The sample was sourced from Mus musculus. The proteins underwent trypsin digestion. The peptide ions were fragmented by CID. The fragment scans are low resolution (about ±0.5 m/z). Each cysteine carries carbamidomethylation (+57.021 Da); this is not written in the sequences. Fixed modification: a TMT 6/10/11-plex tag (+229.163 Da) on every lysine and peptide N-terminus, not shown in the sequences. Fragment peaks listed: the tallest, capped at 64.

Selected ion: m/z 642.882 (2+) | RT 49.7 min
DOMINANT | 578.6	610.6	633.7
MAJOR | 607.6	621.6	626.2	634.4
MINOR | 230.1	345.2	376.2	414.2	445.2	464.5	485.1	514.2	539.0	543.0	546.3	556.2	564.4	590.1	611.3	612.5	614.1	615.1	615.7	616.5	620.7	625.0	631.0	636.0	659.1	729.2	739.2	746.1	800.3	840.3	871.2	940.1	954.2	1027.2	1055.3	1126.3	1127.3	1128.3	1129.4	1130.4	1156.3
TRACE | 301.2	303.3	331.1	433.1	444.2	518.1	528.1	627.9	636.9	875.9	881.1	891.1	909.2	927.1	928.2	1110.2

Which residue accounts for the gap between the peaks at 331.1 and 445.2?
Observed difference: 114.1. Matching residue: asparagine (N). Residue mass: 114.0.

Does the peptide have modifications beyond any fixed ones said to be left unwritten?
No, none to report.

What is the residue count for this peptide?
Length: 7 residues.

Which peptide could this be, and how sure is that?
- TNTISYK - high

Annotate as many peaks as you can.
303.3 a1, 331.1 b1, 376.2 y1, 445.2 b2, 518.1 a3, 528.1 b3-H2O, 539.0 y2, 546.3 b3, 626.2 y3, 633.7 precursor-H2O++, 659.1 b4, 729.2 b5-NH3, 739.2 y4, 840.3 y5, 909.2 b6, 954.2 y6

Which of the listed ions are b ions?
b1, b2, b3, b4 and b6.

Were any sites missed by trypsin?
No missed cleavages.

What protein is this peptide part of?
DENN domain containing 4A (Dennd4a, E9Q8V6), residues 203 to 209.